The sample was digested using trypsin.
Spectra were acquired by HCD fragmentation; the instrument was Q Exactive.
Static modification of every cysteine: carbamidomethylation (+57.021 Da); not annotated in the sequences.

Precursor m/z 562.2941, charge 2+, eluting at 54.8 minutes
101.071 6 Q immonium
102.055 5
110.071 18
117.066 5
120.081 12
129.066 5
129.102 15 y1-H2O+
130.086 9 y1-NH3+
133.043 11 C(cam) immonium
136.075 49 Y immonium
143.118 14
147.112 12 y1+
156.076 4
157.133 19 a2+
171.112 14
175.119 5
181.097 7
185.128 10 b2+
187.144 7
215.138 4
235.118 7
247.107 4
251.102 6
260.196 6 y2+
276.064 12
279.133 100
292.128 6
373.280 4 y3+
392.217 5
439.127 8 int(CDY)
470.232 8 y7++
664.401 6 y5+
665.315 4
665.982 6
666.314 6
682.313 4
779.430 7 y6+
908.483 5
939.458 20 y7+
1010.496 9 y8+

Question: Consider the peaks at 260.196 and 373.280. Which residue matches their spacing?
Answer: The gap amounts to 113.084; the matching residue is leucine or isoleucine (L/I) at residue mass 113.084.

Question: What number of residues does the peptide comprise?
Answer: Peptide length = 9 residues.

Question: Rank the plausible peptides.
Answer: LACDYQILK
Chance of being right: 99%
Competing matches: none in contention

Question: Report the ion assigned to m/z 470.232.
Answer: m/z 470.232 represents y7++, namely the last 7 residues (CDYQILK), charge 2+.

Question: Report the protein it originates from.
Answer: Bm14824, isoform a (Bm14824, A0A0K0J1U2), residues 281 to 289.

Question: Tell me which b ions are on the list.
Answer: b2.